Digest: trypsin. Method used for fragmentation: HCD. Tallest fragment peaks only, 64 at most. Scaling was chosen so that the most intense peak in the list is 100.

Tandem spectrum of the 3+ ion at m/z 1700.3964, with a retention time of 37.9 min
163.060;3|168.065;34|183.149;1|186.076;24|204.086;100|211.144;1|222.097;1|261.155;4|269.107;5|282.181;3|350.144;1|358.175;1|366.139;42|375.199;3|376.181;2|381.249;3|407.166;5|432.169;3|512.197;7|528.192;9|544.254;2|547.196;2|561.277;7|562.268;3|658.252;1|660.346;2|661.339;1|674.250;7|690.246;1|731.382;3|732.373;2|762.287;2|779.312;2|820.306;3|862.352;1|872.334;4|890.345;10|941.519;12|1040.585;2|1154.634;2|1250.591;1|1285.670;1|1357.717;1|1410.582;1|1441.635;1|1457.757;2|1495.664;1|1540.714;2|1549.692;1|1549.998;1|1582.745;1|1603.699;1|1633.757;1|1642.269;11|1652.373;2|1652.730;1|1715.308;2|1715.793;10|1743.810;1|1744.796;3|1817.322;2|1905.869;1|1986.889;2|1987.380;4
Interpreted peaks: 168.065 HexNAc-2H2O oxonium; 183.149 internal-PI-CO; 186.076 HexNAc-H2O oxonium; 204.086 HexNAc oxonium; 211.144 internal-PI; 261.155 y3; 269.107 b2; 282.181 internal-PIA; 358.175 y4-NH3; 366.139 HexHexNAc oxonium; 375.199 y4; 381.249 internal-VPIA; 432.169 b3; 512.197 HexHexNAcFuc oxonium; 528.192 Hex2HexNAc oxonium; 544.254 y5-NH3; 547.196 b4; 561.277 y5; 660.346 y6; 731.382 y7; 762.287 b6; 862.352 a7; 872.334 b7-H2O; 890.345 b7; 941.519 y9; 1040.585 y10; 1154.634 y11; 1285.670 y12; 1410.582 b11; 1457.757 y14; 1540.714 Y0++; 1642.269 Y1++; 1743.810 Y2++; 1905.869 Y4++; 1986.889 Y5++; 1987.380 Y5++ M+1
Ranking: {"MHYDQSQPPYYNVTAMNVPIAVWNGGK with an N-glycan of about 2019 Da, composition not settled": "90%"}